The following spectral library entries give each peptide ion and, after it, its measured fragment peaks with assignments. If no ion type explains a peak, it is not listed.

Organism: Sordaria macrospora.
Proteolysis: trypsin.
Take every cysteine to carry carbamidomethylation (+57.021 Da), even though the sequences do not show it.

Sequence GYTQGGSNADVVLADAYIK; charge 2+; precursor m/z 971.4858
147.113	155	y1
193.097	288	a2
212.103	67	int(TQ-H2O)
221.092	244	b2
230.113	269	int(TQ)
260.196	124	y2
287.134	49	int(TQG)
304.129	184	b3-H2O
322.139	165	b3
350.134	48	int(DAY)
421.169	47	int(ADAY)
423.260	147	y3
432.186	122	b4-H2O
494.297	305	y4
496.289	76	y9++
609.322	257	y5
680.363	448	y6
793.445	609	y7
801.908	96	y16-H2O++
892.514	582	y8
991.579	303	y9
1106.609	682	y10
1177.641	383	y11
1291.688	378	y12
1378.716	287	y13
1435.740	355	y14
1474.742	59	y15-H2O
1492.764	999	y15
1603.790	96	y16-NH3
1703.856	56	y17-H2O
P(correct): 99%

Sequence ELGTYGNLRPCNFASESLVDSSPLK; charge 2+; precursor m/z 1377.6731
211.144	62	int(PL)
260.198	43	y2
339.240	45	y3-H2O
357.249	628	y3
426.272	32	y4-H2O
444.283	172	y4
513.304	34	y5-H2O
531.314	688	y5
646.340	327	y6
745.409	122	y7
858.483	58	y8
940.418	23	b17-NH3++
945.522	166	y9
986.501	59	b9-H2O
1004.515	237	b9
1161.589	84	y11
1232.620	31	y12
1369.160	999	precursor-NH3++
1522.691	69	b13
1593.720	60	b14
1680.773	44	b15
1750.840	100	y16
1751.829	166	y16 isotope
1878.820	35	b17-H2O
1896.836	43	b17
2009.940	92	b18
2090.980	21	b19-H2O
2109.001	210	b19
2205.985	69	b20-H2O
2223.998	983	b20
2293.031	28	b21-H2O
2380.048	150	b22-H2O
P(correct): 99%